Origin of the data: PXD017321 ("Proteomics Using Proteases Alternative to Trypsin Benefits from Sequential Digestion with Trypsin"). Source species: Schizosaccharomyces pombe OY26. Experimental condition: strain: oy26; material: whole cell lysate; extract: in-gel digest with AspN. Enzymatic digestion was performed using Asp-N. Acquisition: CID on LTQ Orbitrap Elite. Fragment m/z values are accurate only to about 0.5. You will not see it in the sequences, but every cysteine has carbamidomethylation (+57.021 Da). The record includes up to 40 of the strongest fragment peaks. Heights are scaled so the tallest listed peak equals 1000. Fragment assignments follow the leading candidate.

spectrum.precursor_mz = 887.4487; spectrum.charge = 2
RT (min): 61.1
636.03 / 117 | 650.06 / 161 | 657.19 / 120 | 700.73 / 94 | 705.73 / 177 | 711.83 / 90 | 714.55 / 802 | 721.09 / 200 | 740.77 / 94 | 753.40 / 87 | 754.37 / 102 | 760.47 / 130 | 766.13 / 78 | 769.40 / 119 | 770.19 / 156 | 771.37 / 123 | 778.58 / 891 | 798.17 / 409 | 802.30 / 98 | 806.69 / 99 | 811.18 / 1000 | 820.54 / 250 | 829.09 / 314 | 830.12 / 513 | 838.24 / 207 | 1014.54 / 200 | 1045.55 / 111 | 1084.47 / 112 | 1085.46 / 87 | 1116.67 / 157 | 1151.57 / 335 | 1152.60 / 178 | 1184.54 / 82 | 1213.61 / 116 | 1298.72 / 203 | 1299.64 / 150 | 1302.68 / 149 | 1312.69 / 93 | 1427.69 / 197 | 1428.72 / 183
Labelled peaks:
y6: 760.47
y8: 1045.55
y9: 1116.67
y10: 1302.68
y12++: 766.13
y13++: 830.12
b8: 1014.54
b9: 1151.57
b10: 1298.72
b10++: 650.06
b11: 1427.69
b11++: 714.55
b12++: 778.58
b13++: 829.09
b9 isotope: 1152.60
b10 isotope: 1299.64
b11 isotope: 1428.72
Ranked matches:
* DKVEWAREHFEKTV | 0.99
PTMs: none; Formula: C80H120N22O24; Monoisotopic mass: 1772.8846 Da; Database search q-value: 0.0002; Precursor neutral mass: 1772.883 Da; Order not shown by the fragments: V3-E4, R7-E8